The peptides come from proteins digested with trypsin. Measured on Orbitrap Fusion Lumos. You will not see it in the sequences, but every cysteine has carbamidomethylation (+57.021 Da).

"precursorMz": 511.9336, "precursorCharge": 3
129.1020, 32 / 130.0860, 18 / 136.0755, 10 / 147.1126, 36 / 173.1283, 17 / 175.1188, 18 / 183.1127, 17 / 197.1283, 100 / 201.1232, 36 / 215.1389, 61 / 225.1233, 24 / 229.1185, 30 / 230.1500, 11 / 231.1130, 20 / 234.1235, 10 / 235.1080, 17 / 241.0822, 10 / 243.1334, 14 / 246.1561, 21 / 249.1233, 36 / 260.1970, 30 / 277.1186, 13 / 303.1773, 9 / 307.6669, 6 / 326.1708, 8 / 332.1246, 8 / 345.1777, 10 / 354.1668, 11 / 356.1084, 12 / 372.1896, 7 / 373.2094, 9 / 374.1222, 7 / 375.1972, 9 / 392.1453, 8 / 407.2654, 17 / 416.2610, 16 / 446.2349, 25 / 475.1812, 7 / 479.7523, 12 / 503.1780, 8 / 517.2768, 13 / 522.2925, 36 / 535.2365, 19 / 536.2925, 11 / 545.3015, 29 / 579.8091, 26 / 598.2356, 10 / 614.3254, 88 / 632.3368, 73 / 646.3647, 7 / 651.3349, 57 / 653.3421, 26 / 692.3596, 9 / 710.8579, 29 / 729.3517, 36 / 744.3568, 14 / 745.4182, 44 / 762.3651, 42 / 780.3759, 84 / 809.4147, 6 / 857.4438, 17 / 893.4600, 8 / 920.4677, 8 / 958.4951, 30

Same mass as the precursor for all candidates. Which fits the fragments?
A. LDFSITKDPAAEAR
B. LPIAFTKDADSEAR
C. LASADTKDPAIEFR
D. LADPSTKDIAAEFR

Pick A, LDFSITKDPAAEAR.

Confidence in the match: very high
Matched peaks: y(1) 175.12, a(2) 201.12, b(2) 229.12, y(2) 246.16, y(6)++ 307.67, int. TKD 345.18, y(3) 375.20, y(4) 446.23, y(9)++ 479.75, y(5) 517.28, y(10)++ 536.29, y(11)++ 579.81, y(6) 614.33, y(12)++ 653.34, y(13)++ 710.86, y(7) 729.35, y(8) 857.44, b(8) 920.47, y(9) 958.50
Likely also present: ELEEDFIK, 2+, precursor 511.75. Ions: y(1) 147.11, b(2) 243.13, y(2) 260.20, y(3) 407.27, y(4) 522.29, y(5) 651.33, y(6) 780.38, y(7) 893.46